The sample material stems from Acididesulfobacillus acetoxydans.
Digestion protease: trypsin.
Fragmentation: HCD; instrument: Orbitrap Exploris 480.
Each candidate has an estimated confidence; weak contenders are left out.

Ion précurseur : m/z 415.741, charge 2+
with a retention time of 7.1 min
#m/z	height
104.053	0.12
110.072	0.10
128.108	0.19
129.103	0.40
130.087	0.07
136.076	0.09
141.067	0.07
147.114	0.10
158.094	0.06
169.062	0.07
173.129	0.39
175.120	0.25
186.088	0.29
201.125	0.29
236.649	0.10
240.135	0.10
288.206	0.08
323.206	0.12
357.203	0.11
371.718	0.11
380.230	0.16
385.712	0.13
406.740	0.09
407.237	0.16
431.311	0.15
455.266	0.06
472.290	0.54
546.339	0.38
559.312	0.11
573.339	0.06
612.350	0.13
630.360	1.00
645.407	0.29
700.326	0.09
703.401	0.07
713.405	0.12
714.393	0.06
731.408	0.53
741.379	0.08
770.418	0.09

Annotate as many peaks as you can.
| m/z | ion |
|---|---|
| 158.094 | y1-NH3 |
| 173.129 | a2 |
| 175.120 | y1 |
| 201.125 | b2 |
| 236.649 | y4(2+) |
| 240.135 | b3-H2O |
| 357.203 | y7-H2O(2+) |
| 406.740 | p-H2O(2+) |
| 455.266 | y4-NH3 |
| 472.290 | y4 |
| 573.339 | y5 |
| 612.350 | y6-H2O |
| 630.360 | y6 |
| 713.405 | y7-H2O |
| 731.408 | y7 |

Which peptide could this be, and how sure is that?
VTGTPISR [99%]

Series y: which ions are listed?
y1, y4, y5, y6 and y7.

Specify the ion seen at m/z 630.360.
m/z: 630.360 | Ion: y6 | Description: the last 6 residues (GTPISR), charge 1+